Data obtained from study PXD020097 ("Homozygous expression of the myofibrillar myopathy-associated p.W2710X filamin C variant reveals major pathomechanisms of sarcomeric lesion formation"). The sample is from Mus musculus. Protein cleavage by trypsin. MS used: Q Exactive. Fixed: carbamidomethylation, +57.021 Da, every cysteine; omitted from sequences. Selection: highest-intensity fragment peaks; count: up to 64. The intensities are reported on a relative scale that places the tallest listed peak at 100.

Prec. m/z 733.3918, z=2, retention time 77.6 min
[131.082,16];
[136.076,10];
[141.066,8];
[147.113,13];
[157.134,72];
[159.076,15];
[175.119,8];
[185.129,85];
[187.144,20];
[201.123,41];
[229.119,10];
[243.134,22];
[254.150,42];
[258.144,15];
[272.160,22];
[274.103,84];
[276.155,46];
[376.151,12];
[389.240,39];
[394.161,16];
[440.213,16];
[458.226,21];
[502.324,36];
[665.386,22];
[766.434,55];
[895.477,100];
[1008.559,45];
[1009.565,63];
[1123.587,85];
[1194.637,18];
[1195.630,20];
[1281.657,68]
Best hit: LASADIETYLLEK (99%)
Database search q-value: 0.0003
Stretches of unproven order: L1-A2
Peak assignments: 895.477 is y7; 1123.587 is y9; 185.129 is b2; 274.103 is internal SAD; 157.134 is a2; 1281.657 is y11; 766.434 is y6; 276.155 is y2; 1008.559 is y8; 254.150 is b3-H2O; 201.123 is internal DI-CO; 389.240 is y3; 502.324 is y4; 272.160 is b3; 665.386 is y5; 243.134 is internal IE; 458.226 is b5; 440.213 is b5-H2O; 131.082 is internal AS-CO; 394.161 is internal ETY; 159.076 is internal AS; 258.144 is y2-H2O; 147.113 is y1; 376.151 is internal ETY-H2O; 229.119 is internal DI; 136.076 is immonium Y; 141.066 is internal AS-H2O